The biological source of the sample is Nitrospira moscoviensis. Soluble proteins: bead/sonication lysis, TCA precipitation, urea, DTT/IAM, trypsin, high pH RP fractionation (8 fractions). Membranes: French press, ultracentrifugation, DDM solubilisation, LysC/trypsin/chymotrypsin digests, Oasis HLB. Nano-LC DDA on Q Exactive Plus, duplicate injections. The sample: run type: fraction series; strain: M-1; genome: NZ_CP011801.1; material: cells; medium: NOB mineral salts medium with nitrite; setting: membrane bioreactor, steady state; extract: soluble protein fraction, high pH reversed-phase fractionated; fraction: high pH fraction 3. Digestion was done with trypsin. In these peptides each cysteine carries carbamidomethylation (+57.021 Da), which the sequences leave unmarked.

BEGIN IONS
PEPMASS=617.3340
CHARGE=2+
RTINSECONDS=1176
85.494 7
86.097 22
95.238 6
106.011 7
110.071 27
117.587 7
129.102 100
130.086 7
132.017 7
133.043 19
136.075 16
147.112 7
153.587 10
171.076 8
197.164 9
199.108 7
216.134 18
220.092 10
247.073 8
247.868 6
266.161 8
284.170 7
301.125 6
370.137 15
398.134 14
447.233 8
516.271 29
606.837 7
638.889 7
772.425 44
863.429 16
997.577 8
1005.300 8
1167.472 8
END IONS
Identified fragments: y1-H2O at 129.102, imm. H at 110.071, imm. L/I at 86.097, imm. Y at 136.075, y7 at 863.429, y3 at 447.233, y2-H2O at 266.161, y1-NH3 at 130.086, y1 at 147.112, y2 at 284.170
Candidate: KLEPYGVYHK
Estimated confidence: 90%
Other contenders: none close
PTMs: none | Chemical formula: C59H88N14O15 | Calculated mass: 1232.6554 Da | Error: -1.5 ppm | Intensity explained: 44% | Species: Nitrospira moscoviensis | Precursor neutral mass: 1232.653 Da | Order taken from the database: K1-E3, P4-V7